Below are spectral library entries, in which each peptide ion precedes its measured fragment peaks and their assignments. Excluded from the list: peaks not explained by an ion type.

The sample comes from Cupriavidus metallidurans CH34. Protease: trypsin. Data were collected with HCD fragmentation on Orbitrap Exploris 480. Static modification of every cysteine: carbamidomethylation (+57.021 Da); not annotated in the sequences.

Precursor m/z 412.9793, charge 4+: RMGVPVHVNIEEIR
158.092 = 24 y1-17
175.119 = 51 y1
209.140 = 18 int. VH-28
237.134 = 27 int. VH
288.147 = 17 b2
288.203 = 53 y2
317.177 = 18 a3
328.145 = 11 b3-17
345.170 = 100 b3
389.214 = 47 b7^2+
399.233 = 15 y3-18
417.245 = 60 y3
438.746 = 14 b8^2+
444.240 = 13 b4
495.767 = 48 b9^2+
505.278 = 30 y8^2+
546.290 = 34 y4
612.362 = 10 a6
640.362 = 56 b6
773.418 = 20 y6
777.413 = 16 b7
872.488 = 24 y7
Conf.: 99%

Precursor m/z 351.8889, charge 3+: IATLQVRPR
112.087 = 6 imm R-17
145.097 = 6 int. AT-28
157.133 = 17 a2
173.092 = 7 int. AT
175.119 = 10 y1
185.128 = 9 b2
187.144 = 19 int. TL-28
215.139 = 4 int. TL
242.149 = 6 int. LQ
268.165 = 5 b3-18
272.169 = 13 y2
319.690 = 4 y5-17^2+
328.204 = 5 y5^2+
384.746 = 14 y6^2+
411.248 = 6 y3-17
426.759 = 3 y7-17^2+
435.269 = 60 y7^2+
461.782 = 23 y8-18^2+
470.788 = 100 y8^2+
510.314 = 12 y4-17
527.342 = 5 y4
638.372 = 21 y5-17
655.400 = 8 y5
751.457 = 8 y6-17
768.486 = 4 y6
Conf.: 99%

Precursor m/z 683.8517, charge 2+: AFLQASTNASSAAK
147.113 = 9 y1
172.108 = 4 int. QA-28
191.118 = 81 a2
200.103 = 8 int. QA
218.150 = 10 y2
219.113 = 100 b2
233.165 = 10 int. FL-28
242.149 = 40 int. LQ
261.159 = 5 int. FL
289.187 = 9 y3
313.188 = 7 int. LQA
332.197 = 19 b3
374.166 = 5 int. ASTN
376.218 = 15 y4
460.254 = 4 b4
463.250 = 22 y5
509.252 = 18 y11-18^2+
534.288 = 14 y6
648.331 = 16 y7
749.377 = 19 y8
818.393 = 6 y9-18
836.410 = 64 y9
889.435 = 9 y10-18
890.425 = 5 y10-17
907.447 = 88 y10
1017.497 = 8 y11-18
1018.481 = 33 y11-17
1035.505 = 28 y11
1148.585 = 12 y12
Conf.: 99%